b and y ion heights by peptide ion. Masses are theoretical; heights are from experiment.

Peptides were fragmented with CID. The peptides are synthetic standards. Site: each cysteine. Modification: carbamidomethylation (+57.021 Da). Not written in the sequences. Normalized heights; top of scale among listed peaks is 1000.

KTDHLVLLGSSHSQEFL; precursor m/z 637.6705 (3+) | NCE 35
230.150 / 8 "b2"
279.170 / 81 "y2"
298.164 / 5 "b5(2+)"
345.177 / 16 "b3"
347.698 / 13 "b6(2+)"
404.240 / 30 "b7(2+)"
408.213 / 23 "y3"
424.201 / 5 "y7(2+)"
460.782 / 129 "b8(2+)"
482.236 / 10 "b4"
489.293 / 53 "b9(2+)"
496.228 / 7 "y9(2+)"
532.809 / 20 "b10(2+)"
536.271 / 20 "y4"
576.325 / 27 "b11(2+)"
595.320 / 98 "b5"
609.312 / 116 "y11(2+)"
623.304 / 22 "y5"
688.370 / 16 "b13(2+)"
694.388 / 16 "b6"
715.388 / 12 "y13(2+)"
752.399 / 161 "b14(2+)"
760.362 / 11 "y6"
807.472 / 31 "b7"
816.921 / 1000 "b15(2+)"
841.431 / 8 "y15(2+)"
847.394 / 11 "y7"
890.455 / 737 "b16(2+)"
920.556 / 5 "b8"
934.427 / 11 "y8"
977.578 / 1 "b9"
991.448 / 44 "y9"
1064.610 / 3 "b10"
1104.532 / 11 "y10"
1217.616 / 6 "y11"

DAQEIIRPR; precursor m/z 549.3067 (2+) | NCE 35
175.119 / 137 "y1"
187.071 / 11 "b2"
271.182 / 19 "y4(2+)"
272.172 / 98 "y2"
315.130 / 30 "b3"
327.724 / 113 "y5(2+)"
392.245 / 23 "y6(2+)"
428.273 / 52 "y3"
444.173 / 87 "b4"
456.275 / 70 "y7(2+)"
462.251 / 19 "b8(2+)"
491.793 / 1000 "y8(2+)"
541.357 / 561 "y4"
557.257 / 19 "b5"
654.441 / 44 "y5"
670.341 / 15 "b6"
783.484 / 45 "y6"
826.442 / 68 "b7"
911.542 / 5 "y7"
923.495 / 48 "b8"
982.579 / 2 "y8"

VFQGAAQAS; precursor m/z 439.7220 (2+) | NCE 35
177.087 / 81 "y2"
247.144 / 57 "b2"
305.146 / 220 "y3"
375.203 / 211 "b3"
376.183 / 952 "y4"
432.224 / 67 "b4"
447.220 / 23 "y5"
503.261 / 1000 "b5"
504.241 / 423 "y6"
574.298 / 365 "b6"
632.300 / 68 "y7"
702.357 / 219 "b7"
773.394 / 292 "b8"
779.368 / 5 "y8"

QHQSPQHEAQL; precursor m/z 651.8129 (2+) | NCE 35
260.160 / 160 "y2"
266.125 / 55 "b2"
331.198 / 57 "y3"
394.183 / 52 "b3"
422.196 / 10 "b7(2+)"
460.240 / 34 "y4"
481.215 / 176 "b4"
519.254 / 27 "y9(2+)"
522.236 / 309 "b9(2+)"
578.268 / 463 "b5"
586.266 / 1000 "b10(2+)"
587.784 / 211 "y10(2+)"
597.299 / 186 "y5"
706.327 / 27 "b6"
822.410 / 393 "y7"
843.386 / 21 "b7"
909.442 / 367 "y8"
972.428 / 73 "b8"
1037.501 / 142 "y9"
1043.465 / 73 "b9"

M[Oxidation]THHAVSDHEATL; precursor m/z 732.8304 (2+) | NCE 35
233.150 / 13 "y2"
249.090 / 7 "b2"
304.187 / 17 "y3"
343.161 / 3 "y6(2+)"
347.160 / 5 "b6(2+)"
386.149 / 23 "b3"
433.229 / 15 "y4"
436.211 / 4 "y8(2+)"
448.190 / 7 "b8(2+)"
516.719 / 103 "b9(2+)"
523.208 / 75 "b4"
540.259 / 43 "y10(2+)"
570.288 / 142 "y5"
581.241 / 589 "b10(2+)"
594.245 / 74 "b5"
608.789 / 187 "y11(2+)"
616.759 / 1000 "b11(2+)"
659.313 / 102 "y12(2+)"
667.283 / 741 "b12(2+)"
685.315 / 61 "y6"
693.314 / 255 "b6"
772.347 / 115 "y7"
780.346 / 8 "b7"
871.416 / 62 "y8"
895.373 / 213 "b8"
942.453 / 148 "y9"
1032.432 / 108 "b9"
1079.512 / 53 "y10"
1161.474 / 21 "b10"
1232.511 / 9 "b11"

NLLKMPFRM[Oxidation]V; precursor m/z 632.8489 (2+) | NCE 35
228.134 / 139 "b2"
265.122 / 9 "y2"
333.176 / 7 "y5(2+)"
341.218 / 500 "b3"
349.207 / 7 "b6(2+)"
398.696 / 19 "y6(2+)"
421.223 / 35 "y3"
462.743 / 110 "y7(2+)"
469.313 / 137 "b4"
500.792 / 29 "b8(2+)"
519.285 / 284 "y8(2+)"
568.291 / 38 "y4"
574.309 / 104 "b9(2+)"
575.827 / 51 "y9(2+)"
665.344 / 1000 "y5"
697.407 / 9 "b6"
796.384 / 893 "y6"
844.475 / 11 "b7"
924.479 / 458 "y7"
1000.576 / 21 "b8"
1037.563 / 138 "y8"
1147.611 / 1 "b9"
1150.647 / 2 "y9"

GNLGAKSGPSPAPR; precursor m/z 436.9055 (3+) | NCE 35
172.072 / 191 "b2"
172.108 / 191 "y3(2+)"
175.119 / 9 "y1"
220.634 / 86 "y4(2+)"
264.150 / 1 "y5(2+)"
271.158 / 1 "b6(2+)"
272.172 / 25 "y2"
285.156 / 235 "b3"
312.677 / 48 "y6(2+)"
341.188 / 6 "y7(2+)"
342.177 / 27 "b4"
343.185 / 20 "b8(2+)"
343.209 / 20 "y3"
384.704 / 27 "y8(2+)"
391.711 / 7 "b9(2+)"
413.214 / 26 "b5"
440.262 / 42 "y4"
448.751 / 133 "y9(2+)"
483.754 / 3 "b11(2+)"
484.270 / 238 "y10(2+)"
512.780 / 1000 "y11(2+)"
519.272 / 6 "b12(2+)"
527.294 / 19 "y5"
541.309 / 13 "b6"
569.322 / 307 "y12(2+)"
624.346 / 8 "y6"
626.344 / 1 "y13(2+)"
628.341 / 3 "b7"
681.368 / 2 "y7"
685.363 / 11 "b8"
768.400 / 5 "y8"
782.416 / 1 "b9"
869.448 / 15 "b10"

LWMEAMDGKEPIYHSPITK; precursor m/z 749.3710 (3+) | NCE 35
248.160 / 17 "y2"
273.168 / 17 "y5(2+)"
300.171 / 139 "b2"
361.245 / 26 "y3"
423.229 / 33 "y7(2+)"
431.211 / 23 "b3"
458.297 / 48 "y4"
528.298 / 134 "y9(2+)"
545.329 / 75 "y5"
560.254 / 49 "b4"
592.819 / 87 "y10(2+)"
596.262 / 38 "b10(2+)"
631.291 / 86 "b5"
644.789 / 66 "b11(2+)"
682.388 / 161 "y6"
685.377 / 376 "y12(2+)"
701.331 / 87 "b12(2+)"
742.891 / 68 "y13(2+)"
762.331 / 38 "b6"
782.862 / 40 "b13(2+)"
808.411 / 141 "y14(2+)"
843.930 / 191 "y15(2+)"
845.452 / 150 "y7"
851.392 / 118 "b14(2+)"
877.358 / 74 "b7"
894.908 / 79 "b15(2+)"
908.451 / 319 "y16(2+)"
934.380 / 57 "b8"
943.434 / 49 "b16(2+)"
958.536 / 61 "y8"
973.971 / 1000 "y17(2+)"
999.976 / 36 "b17(2+)"
1050.500 / 84 "b18(2+)"
1055.588 / 95 "y9"
1062.475 / 18 "b9"
1067.011 / 98 "y18(2+)"
1184.631 / 23 "y10"
1191.517 / 66 "b10"
1312.726 / 2 "y11"
1369.747 / 26 "y12"
1401.654 / 20 "b12"
1564.717 / 12 "b13"